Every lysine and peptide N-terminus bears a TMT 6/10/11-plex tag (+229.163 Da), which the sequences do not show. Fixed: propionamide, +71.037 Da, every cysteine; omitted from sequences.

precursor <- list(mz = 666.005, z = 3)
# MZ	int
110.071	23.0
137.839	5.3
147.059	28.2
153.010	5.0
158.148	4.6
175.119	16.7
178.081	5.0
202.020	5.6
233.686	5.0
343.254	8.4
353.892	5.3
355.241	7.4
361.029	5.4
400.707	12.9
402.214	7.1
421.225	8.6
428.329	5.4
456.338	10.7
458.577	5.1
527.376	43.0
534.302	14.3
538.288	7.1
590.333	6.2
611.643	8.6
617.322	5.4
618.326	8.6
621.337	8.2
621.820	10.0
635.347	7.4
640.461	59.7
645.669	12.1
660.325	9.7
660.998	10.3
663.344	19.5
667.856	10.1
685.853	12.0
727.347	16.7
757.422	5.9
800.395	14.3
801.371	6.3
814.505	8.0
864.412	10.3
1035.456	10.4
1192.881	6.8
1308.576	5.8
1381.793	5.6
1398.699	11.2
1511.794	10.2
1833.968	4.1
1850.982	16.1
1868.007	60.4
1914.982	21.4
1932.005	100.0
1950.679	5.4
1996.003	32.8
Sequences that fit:
1) ILALCM(+15.99)GNHELYM(+15.99)R - confident
Modified residues: oxidation on M6 and oxidation on M13; Explained intensity: 39%; Neutral mass: 1994.993 Da; Order not shown by the fragments: G7-N8, Y12-M13
Ions assigned: 110.071 imm. H, 175.119 y1, 343.254 b1, 456.338 b2, 527.376 b3, 534.302 y4-CH4SO, 640.461 b4, 660.325 precursor-NH3^3, 663.344 y5-CH4SO, 727.347 y5, 814.505 b5, 864.412 y6, 1035.456 y8, 1398.699 b10, 1511.794 b11, 1996.003 precursor

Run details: The origin of the sample is Mus musculus. Sample conditions: material: brain myelin; mixed conditions: wild type and FA2H knockout at 6, 13 and 17 months. Enzyme used for proteolysis: trypsin. Instrument | LTQ Orbitrap Velos. The software merged each recognised isotope cluster into one peak at charge 1.